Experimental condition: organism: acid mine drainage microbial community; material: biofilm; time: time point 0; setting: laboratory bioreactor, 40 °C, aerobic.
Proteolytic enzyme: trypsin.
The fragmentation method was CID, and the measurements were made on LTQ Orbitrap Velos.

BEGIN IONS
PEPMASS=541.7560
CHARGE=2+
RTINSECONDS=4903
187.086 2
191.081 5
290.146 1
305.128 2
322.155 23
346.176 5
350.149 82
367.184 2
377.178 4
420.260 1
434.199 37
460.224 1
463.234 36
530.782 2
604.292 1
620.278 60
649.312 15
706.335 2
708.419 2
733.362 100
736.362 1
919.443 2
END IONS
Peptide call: YWLWGSDR
Certainty: high, 99%
Mods: none
Calculated monoisotopic mass: 1081.4981 Da
Mass error: -0.6 ppm
Bond coverage: 6 of 7
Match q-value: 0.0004
Measured neutral mass: 1081.497 Da
Order not shown by the fragments: D7-R8
Marked peaks: y2 +DR = 290.15, y3 +S = 377.18, y4 +G = 434.20, y5 +W = 620.28, y6 +L = 733.36, y6^2+ = 367.18, y7 +W = 919.44, y7^2+ = 460.22, b2 +YW = 350.15, b3 +L = 463.23, b4 +W = 649.31, b5 +G = 706.34, a2 = 322.16